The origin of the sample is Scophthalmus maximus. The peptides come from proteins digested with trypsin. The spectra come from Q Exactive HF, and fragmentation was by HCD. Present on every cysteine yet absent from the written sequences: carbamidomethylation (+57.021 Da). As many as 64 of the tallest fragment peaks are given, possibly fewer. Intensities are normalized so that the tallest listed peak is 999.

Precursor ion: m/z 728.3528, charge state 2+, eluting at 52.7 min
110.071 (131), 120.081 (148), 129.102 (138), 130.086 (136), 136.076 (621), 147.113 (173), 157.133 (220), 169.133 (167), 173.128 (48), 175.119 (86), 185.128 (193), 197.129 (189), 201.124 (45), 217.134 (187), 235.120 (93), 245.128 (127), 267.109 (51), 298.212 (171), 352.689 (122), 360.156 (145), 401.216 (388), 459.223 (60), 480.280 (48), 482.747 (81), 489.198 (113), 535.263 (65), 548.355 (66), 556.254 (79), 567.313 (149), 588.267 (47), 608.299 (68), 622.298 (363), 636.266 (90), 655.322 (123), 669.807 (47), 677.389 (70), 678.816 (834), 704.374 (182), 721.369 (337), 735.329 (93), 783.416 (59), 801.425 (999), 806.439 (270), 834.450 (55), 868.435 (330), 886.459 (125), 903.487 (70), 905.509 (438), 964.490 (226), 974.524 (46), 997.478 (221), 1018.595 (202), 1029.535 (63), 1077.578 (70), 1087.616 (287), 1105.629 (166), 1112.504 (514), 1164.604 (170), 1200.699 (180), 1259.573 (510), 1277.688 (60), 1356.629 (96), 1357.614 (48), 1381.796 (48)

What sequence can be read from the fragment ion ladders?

Precursor m/z 728.3528, charge 2+, neutral mass 1454.691 Da.

y ladder, read from the C-terminal end, beginning with water plus a proton (19.018):
y1 175.119: +156.101 = R
y ion 535.263: +360.144 = a gap that this step does not resolve
y ion 622.298: +87.035 = S
y ion 721.369: +99.071 = V
y ion 868.435: +147.066 = F
y ion 997.478: +129.043 = E
y ion 1112.504: +115.026 = D
y ion 1259.573: +147.069 = F
y ion 1356.629: +97.056 = P
From the last y ion to the whole peptide (MH+): 99.07 = V

b fragments, read from the N-terminus, starting with one proton (1.007):
b2 197.129: +196.122 = a gap that fits P + V (order open)
b4 459.223: +262.094 = a gap that fits D + F, or M + M (order open)
b5 588.267: +129.044 = E
b6 735.329: +147.062 = F

From these steps alone: VPFDEFVS[360.144]R.

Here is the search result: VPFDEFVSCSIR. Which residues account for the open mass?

Gap 360.144 -> C[Carbamidomethyl]SI (360.147)
The peptide's calculated mass is 1454.686 Da.

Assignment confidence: 0.99
Ions assigned:
175.119 y1
535.263 y4
622.298 y5
721.369 y6
868.435 y7
997.478 y8
1112.504 y9
1259.573 y10
1356.629 y11
678.816 y11++
197.129 b2
459.223 b4
588.267 b5
735.329 b6
669.807 y11-H2O++
169.133 a2
360.156 internal PFD
489.198 internal PFDE
636.266 internal PFDEF
120.081 imm F